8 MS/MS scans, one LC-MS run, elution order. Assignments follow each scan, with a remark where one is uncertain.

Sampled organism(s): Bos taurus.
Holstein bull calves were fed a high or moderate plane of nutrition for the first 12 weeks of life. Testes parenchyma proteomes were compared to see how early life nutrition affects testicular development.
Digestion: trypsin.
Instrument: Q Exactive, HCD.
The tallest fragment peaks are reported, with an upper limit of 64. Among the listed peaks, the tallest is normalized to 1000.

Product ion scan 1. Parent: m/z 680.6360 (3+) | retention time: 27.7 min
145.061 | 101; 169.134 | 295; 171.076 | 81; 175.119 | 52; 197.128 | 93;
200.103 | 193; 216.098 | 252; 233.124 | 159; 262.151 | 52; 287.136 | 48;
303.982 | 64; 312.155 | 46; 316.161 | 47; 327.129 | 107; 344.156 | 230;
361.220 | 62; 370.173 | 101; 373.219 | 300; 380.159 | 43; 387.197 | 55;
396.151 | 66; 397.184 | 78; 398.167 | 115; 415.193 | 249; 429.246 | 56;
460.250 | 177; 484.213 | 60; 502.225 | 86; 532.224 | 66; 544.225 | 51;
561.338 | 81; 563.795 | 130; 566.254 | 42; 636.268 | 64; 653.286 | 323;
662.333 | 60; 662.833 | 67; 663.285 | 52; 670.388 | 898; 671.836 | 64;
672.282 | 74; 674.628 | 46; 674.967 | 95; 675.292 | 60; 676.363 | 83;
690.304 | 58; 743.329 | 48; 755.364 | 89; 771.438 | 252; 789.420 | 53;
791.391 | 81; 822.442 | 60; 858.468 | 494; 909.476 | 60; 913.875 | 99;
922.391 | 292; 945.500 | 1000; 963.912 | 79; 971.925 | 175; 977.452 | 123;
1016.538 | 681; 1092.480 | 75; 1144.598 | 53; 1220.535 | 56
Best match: PVDENHQQDGEDDSLVSR (almost certain, 99%)
Annotation: 175.119 is y1 | 262.151 is y2 | 361.220 is y3 | 561.338 is y5 | 676.363 is y6 | 791.391 is y7 | 977.452 is y9 | 1092.480 is y10 | 1220.535 is y11 | 743.329 is y13^2+ | 922.391 is y16^2+ | 971.925 is y17^2+ | 197.128 is b2 | 312.155 is b3 | 532.224 is b9^2+ | 387.197 is y7-H2O^2+ | 913.875 is y16-NH3^2+ | 169.134 is a2 | 674.628 is p-H2O^3+ | 674.967 is p-NH3^3+

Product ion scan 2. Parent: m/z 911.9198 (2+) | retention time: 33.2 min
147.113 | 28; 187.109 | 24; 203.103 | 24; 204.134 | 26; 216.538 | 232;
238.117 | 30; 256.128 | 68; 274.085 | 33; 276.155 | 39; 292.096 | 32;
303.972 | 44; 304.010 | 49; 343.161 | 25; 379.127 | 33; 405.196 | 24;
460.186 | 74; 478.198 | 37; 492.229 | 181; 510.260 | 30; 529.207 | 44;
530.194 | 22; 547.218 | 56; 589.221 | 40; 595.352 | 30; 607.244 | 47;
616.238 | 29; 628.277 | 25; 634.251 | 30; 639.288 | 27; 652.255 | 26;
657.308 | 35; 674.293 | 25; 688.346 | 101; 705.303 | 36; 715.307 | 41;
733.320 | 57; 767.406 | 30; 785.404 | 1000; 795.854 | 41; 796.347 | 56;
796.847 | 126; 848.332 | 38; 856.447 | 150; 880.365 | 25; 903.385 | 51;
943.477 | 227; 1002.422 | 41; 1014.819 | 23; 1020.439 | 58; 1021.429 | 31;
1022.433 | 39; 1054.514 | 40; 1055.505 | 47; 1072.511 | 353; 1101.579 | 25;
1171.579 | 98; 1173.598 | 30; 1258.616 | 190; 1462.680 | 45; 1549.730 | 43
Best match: SSVSGM[Oxidation]SVESAPPVSEEK (more likely than not, 75%)
Annotation: 147.113 is y1 | 276.155 is y2 | 405.196 is y3 | 492.229 is y4 | 688.346 is y6 | 785.404 is y7 | 856.447 is y8 | 943.477 is y9 | 1072.511 is y10 | 1171.579 is y11 | 1258.616 is y12 | 1462.680 is y14 | 1549.730 is y15 | 652.255 is b7 | 880.365 is b9 | 767.406 is y7-H2O | 1054.514 is y10-H2O | 1055.505 is y10-NH3 | 256.128 is b3-H2O | 343.161 is b4-H2O | 547.218 is b6-H2O | 634.251 is b7-H2O | 733.320 is b8-H2O | 1020.439 is b11-H2O | 187.109 is int SV | 274.085 is int SGM[Oxidation]-H2O | 292.096 is int SGM[Oxidation] | 379.127 is int SGM[Oxidation]S | 510.260 is int PPVSE

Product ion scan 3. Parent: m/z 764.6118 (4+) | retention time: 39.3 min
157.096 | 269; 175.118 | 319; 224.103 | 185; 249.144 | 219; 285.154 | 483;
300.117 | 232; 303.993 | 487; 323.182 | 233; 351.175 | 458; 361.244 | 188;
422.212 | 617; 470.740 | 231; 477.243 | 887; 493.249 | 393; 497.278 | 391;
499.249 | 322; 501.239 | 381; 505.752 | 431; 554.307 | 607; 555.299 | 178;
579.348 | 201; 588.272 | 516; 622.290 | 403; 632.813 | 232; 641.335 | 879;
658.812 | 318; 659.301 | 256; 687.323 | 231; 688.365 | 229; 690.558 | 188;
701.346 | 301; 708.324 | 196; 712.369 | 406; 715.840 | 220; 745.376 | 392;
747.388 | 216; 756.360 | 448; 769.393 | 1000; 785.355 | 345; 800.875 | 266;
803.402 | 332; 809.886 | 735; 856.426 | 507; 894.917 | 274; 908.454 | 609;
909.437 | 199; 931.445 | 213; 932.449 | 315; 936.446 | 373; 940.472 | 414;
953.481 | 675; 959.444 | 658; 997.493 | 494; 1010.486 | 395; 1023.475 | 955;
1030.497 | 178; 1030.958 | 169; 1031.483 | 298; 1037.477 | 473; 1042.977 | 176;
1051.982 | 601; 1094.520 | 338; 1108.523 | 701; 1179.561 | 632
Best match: GHRGFSGLQGPP[Oxidation]GPP[Oxidation]GSP[Oxidation]GEQGPSGASGPAGPR (less likely, 35%)
Annotation: 175.118 is y1 | 497.278 is y5 | 249.144 is y5^2+ | 554.307 is y6 | 641.335 is y7 | 712.369 is y8 | 769.393 is y9 | 856.426 is y10 | 953.481 is y11 | 477.243 is y11^2+ | 1010.486 is y12 | 505.752 is y12^2+ | 940.472 is b9 | 470.740 is b9^2+ | 997.493 is b10 | 499.249 is b10^2+ | 632.813 is b13^2+ | 422.212 is b13^3+ | 809.886 is b17^2+ | 894.917 is b19^2+ | 959.444 is b20^2+ | 1023.475 is b21^2+ | 1051.982 is b22^2+ | 936.446 is y11-NH3 | 800.875 is b17-H2O^2+ | 1042.977 is b22-H2O^2+ | 300.117 is int P[Oxidation]GE

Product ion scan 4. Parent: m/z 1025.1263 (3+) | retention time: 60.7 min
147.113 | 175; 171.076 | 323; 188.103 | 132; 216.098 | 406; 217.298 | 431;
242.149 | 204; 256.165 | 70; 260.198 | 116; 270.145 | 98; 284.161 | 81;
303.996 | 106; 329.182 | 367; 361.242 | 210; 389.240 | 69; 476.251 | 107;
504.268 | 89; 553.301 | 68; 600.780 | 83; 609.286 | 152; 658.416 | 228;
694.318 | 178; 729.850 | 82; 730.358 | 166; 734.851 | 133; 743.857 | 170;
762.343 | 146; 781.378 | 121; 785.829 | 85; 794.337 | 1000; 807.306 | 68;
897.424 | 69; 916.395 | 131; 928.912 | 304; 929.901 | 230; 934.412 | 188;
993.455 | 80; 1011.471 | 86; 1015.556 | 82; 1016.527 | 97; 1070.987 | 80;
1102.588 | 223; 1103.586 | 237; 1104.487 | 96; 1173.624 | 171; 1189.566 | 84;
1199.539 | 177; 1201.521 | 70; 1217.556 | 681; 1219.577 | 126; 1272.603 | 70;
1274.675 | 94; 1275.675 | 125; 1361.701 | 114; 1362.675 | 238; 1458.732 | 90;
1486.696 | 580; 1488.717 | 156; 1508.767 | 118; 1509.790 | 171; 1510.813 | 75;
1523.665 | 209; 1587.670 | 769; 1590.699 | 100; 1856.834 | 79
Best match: GHP[Oxidation]GSP[Oxidation]GPAGSP[Oxidation]GLP[Oxidation]GVP[Oxidation]GSMGDM[Oxidation]VNYDEIK (less likely, 15%) or GHP[Oxidation]GSP[Oxidation]GPAGSP[Oxidation]GLP[Oxidation]GVP[Oxidation]GSM[Oxidation]GDMVNYDEIK (less likely, 10%) or GHP[Oxidation]GSP[Oxidation]GPAGSP[Oxidation]GLP[Oxidation]GVPGSM[Oxidation]GDM[Oxidation]VNYDEIK (less likely, 5%)
The site of the modification is ambiguous.
Annotation, taking the likeliest candidate: 147.113 is y1 | 260.198 is y2 | 389.240 is y3 | 504.268 is y4 | 781.378 is y6 | 1199.539 is y10 | 1587.670 is y14 | 794.337 is y14^2+ | 1856.834 is y17 | 928.912 is y17^2+ | 934.412 is b11 | 1104.487 is b13 | 1217.556 is b14 | 609.286 is b14^2+ | 694.318 is b16^2+ | 1486.696 is b17 | 743.857 is b17^2+ | 1523.665 is y14-CH4SO | 762.343 is y14-CH4SO^2+ | 785.829 is y14-NH3^2+ | 916.395 is b11-H2O | 734.851 is b17-H2O^2+ | 1189.566 is a14 | 171.076 is int P[Oxidation]G | 216.098 is int AGS | 270.145 is int P[Oxidation]GV | 284.161 is int P[Oxidation]GL | 553.301 is int P[Oxidation]GLP[Oxidation]GV

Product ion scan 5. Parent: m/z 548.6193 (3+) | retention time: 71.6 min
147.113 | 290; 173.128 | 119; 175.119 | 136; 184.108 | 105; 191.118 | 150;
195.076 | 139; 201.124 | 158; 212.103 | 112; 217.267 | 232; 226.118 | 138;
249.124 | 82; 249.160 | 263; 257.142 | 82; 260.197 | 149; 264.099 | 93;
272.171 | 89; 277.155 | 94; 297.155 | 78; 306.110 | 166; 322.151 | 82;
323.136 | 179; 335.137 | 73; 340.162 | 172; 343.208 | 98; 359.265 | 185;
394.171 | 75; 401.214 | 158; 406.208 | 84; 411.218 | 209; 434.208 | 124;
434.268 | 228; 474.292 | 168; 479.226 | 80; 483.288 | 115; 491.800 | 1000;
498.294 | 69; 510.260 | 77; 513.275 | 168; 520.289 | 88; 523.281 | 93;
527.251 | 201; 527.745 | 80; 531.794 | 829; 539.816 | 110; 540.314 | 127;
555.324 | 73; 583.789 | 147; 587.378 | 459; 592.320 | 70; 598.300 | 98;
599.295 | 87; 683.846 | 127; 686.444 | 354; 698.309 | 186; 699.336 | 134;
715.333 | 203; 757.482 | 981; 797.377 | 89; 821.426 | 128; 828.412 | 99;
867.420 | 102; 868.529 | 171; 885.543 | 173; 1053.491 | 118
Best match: YLSLLGENC[Carbamidomethyl]LHAPR at M+1 (highly likely, 90%)
Annotation: 175.119 is y1 | 272.171 is y2 | 343.208 is y3 | 867.420 is y7 | 1053.491 is y9 | 527.251 is y9^2+ | 583.789 is y10^2+ | 683.846 is y12^2+ | 277.155 is b2 | 249.160 is a2

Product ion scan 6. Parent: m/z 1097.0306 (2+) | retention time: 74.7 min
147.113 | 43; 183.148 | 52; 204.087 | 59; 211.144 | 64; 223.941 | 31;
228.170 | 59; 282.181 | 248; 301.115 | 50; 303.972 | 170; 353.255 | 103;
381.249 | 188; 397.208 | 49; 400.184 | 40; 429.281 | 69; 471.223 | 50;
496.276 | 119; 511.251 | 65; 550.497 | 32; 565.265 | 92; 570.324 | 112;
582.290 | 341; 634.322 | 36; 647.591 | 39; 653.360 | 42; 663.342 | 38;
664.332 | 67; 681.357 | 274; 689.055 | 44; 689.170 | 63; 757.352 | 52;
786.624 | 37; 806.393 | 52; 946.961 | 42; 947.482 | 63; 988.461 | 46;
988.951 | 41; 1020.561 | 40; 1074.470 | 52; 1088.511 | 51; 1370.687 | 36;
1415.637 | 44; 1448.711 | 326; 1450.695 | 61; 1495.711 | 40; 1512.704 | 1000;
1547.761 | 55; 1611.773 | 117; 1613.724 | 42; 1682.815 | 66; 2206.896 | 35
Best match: N[Deamidated]GQPLAVPLEVNSEGYM[Oxidation]TTR (about even, 45%) or NGQ[Deamidated]PLAVPLEVNSEGYM[Oxidation]TTR (less likely, 35%)
The site of the modification is ambiguous.
Annotation, taking the likeliest candidate: 1074.470 is y9 | 1415.637 is y12 | 1512.704 is y13 | 1611.773 is y14 | 806.393 is y14^2+ | 1682.815 is y15 | 946.961 is y17^2+ | 301.115 is b3 | 511.251 is b5 | 582.290 is b6 | 681.357 is b7 | 1448.711 is y13-CH4SO | 565.265 is b6-NH3 | 663.342 is b7-H2O | 664.332 is b7-NH3 | 653.360 is a7 | 1088.511 is p-NH3^2+ | 183.148 is int PL-CO | 211.144 is int PL | 282.181 is int PLA | 381.249 is int PLAV

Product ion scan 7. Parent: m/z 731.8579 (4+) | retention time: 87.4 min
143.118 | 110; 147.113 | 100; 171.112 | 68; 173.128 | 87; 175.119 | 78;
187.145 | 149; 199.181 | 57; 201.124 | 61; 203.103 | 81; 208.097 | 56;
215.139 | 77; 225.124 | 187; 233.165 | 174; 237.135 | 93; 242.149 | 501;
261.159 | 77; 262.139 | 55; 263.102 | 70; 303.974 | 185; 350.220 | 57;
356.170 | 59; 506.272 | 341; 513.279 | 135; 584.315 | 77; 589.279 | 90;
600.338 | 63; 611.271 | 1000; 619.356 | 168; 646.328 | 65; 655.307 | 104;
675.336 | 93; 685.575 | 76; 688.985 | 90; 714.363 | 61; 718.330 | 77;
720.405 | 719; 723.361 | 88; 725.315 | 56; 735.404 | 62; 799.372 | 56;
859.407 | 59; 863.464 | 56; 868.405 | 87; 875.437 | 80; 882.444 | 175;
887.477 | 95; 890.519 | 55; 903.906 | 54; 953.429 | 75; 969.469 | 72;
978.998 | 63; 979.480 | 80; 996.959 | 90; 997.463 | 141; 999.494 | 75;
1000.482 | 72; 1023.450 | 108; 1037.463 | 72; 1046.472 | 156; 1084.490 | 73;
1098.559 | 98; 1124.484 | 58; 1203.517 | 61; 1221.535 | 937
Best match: FAHTNVESLVNKYDDDGEGITLFRPS (highly likely, 90%)
Annotation: 203.103 is y2 | 506.272 is y4 | 619.356 is y5 | 720.405 is y6 | 890.519 is y8 | 356.170 is b3 | 799.372 is b7 | 999.494 is b9 | 1098.559 is b10 | 953.429 is b17^2+ | 1046.472 is b19^2+ | 868.405 is b8-H2O | 1037.463 is b19-H2O^2+

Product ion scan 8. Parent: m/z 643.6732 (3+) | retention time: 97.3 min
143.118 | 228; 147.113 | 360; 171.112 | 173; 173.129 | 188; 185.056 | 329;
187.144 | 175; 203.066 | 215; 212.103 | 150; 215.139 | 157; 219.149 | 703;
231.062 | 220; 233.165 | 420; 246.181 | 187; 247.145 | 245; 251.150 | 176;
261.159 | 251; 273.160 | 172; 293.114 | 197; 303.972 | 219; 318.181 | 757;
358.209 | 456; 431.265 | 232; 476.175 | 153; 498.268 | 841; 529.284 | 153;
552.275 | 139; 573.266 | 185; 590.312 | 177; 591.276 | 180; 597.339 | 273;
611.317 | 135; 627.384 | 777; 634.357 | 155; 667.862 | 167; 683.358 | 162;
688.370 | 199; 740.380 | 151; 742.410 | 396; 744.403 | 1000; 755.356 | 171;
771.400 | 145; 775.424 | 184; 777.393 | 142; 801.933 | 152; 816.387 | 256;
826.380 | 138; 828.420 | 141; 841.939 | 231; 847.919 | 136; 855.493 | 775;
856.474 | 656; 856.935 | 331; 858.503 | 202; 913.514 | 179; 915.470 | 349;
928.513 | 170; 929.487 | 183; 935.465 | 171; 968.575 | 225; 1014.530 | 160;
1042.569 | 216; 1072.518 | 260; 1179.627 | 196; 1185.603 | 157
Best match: VFENFLHNAIFVPRPE (almost certain, 99%)
Annotation: 498.268 is y4 | 597.339 is y5 | 744.403 is y6 | 928.513 is y8 | 1042.569 is y9 | 1179.627 is y10 | 590.312 is y10^2+ | 841.939 is y14^2+ | 915.470 is y15^2+ | 247.145 is b2 | 1072.518 is b9 | 1185.603 is b10 | 219.149 is a2 | 431.265 is int AIFV